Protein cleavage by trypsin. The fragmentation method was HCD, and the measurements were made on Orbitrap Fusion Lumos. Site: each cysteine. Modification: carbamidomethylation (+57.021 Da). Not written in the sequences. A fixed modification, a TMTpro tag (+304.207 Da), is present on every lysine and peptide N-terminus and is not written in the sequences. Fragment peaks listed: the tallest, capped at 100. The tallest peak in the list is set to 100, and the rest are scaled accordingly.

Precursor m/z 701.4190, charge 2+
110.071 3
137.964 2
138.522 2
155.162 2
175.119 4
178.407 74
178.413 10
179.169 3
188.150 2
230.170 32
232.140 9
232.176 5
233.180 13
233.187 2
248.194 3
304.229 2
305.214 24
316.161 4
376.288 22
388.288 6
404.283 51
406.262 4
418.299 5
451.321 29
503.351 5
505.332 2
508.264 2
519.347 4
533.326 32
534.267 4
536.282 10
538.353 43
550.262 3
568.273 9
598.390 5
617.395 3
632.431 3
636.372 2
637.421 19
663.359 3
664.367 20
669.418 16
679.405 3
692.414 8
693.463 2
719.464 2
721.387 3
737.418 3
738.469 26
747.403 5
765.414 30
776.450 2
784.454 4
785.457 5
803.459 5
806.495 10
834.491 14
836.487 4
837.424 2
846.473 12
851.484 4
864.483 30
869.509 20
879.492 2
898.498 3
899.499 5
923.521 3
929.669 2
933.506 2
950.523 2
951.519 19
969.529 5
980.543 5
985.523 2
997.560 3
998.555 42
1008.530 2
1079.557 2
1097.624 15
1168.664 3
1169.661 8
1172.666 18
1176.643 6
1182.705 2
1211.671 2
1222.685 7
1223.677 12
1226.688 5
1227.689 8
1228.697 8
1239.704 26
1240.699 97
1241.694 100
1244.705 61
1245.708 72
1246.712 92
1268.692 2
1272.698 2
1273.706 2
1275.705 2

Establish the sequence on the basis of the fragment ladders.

Precursor (2+) at m/z 701.4190: neutral mass 1400.823 Da.

y ladder, read from the C-terminal end, beginning with water plus a proton (19.018):
y1 451.321: +432.303 = K(+304.21)
y2 538.353: +87.032 = S
y3 637.421: +99.068 = V
y4 738.469: +101.048 = T
y5 869.509: +131.040 = M
y6 998.555: +129.046 = E
What is left from the last y ion to MH+: 403.28 = V with the terminal +304.21

We read the b series from the N-terminus, starting from a proton (1.007):
b1 404.283: +403.276 = V with the terminal +304.21
b2 533.326: +129.043 = E
b3 664.367: +131.041 = M
b4 765.414: +101.047 = T
b5 864.483: +99.069 = V
b6 951.519: +87.036 = S
Interval from the last b ion to the full peptide (MH+ less H2O): 432.30 = K(+304.21)

Assigned peptide VEMTVSK, theoretical mass 1400.819 Da.

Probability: 99%
Ion assignments: intact tag = 305.214; a1 = 376.288; b1 = 404.283; y1 = 451.321; a2 = 505.332; b2 = 533.326; y2 = 538.353; a3 = 636.372; y3 = 637.421; b3 = 664.367; precursor-H2O++ = 692.414; a4 = 737.418; y4 = 738.469; b4-H2O = 747.403; b4 = 765.414; a5 = 836.487; b5-H2O = 846.473; b5 = 864.483; y5 = 869.509; a6 = 923.521; b6-H2O = 933.506; b6 = 951.519; y6-H2O = 980.543; y6 = 998.555